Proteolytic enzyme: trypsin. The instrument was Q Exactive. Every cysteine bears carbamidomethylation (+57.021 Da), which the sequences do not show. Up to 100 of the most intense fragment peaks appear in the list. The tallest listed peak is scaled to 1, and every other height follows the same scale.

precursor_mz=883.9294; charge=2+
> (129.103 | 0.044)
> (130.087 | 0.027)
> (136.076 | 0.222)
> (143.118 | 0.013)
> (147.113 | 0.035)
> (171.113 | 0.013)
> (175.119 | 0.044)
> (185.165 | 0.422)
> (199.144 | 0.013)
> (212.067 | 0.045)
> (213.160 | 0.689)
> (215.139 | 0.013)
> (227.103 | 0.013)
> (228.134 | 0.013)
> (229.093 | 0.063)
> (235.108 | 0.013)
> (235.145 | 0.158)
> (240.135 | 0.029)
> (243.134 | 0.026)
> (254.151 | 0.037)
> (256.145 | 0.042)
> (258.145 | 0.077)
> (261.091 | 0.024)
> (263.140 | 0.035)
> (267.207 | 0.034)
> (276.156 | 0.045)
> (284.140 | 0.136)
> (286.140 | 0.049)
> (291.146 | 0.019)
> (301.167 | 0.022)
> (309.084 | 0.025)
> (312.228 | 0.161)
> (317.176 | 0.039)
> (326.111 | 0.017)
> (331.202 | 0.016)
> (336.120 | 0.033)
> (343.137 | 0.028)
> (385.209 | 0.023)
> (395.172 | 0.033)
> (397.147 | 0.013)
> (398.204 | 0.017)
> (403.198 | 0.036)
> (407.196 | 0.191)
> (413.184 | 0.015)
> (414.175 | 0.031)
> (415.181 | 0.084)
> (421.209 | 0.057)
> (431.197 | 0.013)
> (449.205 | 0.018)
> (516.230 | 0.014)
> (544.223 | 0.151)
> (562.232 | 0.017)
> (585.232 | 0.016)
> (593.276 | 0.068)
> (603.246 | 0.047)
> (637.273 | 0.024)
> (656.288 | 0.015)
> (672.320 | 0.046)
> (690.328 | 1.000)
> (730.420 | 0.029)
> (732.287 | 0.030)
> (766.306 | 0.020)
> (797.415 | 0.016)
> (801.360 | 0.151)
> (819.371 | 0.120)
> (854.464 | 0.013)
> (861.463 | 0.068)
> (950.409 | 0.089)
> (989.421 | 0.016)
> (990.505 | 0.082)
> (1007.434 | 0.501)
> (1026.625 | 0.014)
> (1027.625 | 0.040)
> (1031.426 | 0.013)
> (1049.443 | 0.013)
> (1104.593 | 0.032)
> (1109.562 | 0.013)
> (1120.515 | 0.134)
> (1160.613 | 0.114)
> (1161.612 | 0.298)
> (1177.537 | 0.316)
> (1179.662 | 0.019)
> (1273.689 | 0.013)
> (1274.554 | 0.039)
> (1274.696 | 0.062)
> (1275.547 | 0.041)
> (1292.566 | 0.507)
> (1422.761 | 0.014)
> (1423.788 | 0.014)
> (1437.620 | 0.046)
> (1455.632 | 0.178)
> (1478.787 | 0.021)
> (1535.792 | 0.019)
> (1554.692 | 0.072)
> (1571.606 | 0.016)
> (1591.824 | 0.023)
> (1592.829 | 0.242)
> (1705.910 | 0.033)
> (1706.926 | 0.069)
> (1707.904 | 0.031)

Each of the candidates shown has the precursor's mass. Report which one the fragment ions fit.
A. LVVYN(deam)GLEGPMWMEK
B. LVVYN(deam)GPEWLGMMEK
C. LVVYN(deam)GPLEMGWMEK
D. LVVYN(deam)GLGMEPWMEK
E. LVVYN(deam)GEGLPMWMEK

Candidate D. Count of matched b and y ions: 12 for A, 10 for B, 11 for C, 15 for D and 11 for E.

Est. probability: 0.99
Fragment matches:
129.103,y1-H2O+
130.087,y1-NH3+
136.076,immonium Y
143.118,int(GL-CO)
147.113,y1+
171.113,int(GL)
185.165,a2+
199.144,int(VV)
213.160,b2+
227.103,int(EP)
228.134,int(GLG)
235.145,int(VY-CO)
256.145,int(PW-CO)
258.145,y2-H2O+
261.091,int(ME)
263.140,int(VY)
276.156,y2+
284.140,int(PW)
286.140,int(N(deam)GL)
312.228,b3+
336.120,int(YN(deam)G)
395.172,int(EPW-H2O)
407.196,y3+
413.184,int(EPW)
415.181,int(PWM)
431.197,int(LGME)
449.205,int(YN(deam)GL)
544.223,int(MEPW)
593.276,y4+
672.320,y5-H2O+
690.328,y5+
801.360,y6-H2O+
819.371,y6+
950.409,y7+
989.421,y8-H2O+
1007.434,y8+
1120.515,y9+
1177.537,y10+
1274.554,y11-H2O+
1275.547,y11-NH3+
1292.566,y11+
1437.620,y12-H2O+
1455.632,y12+
1554.692,y13+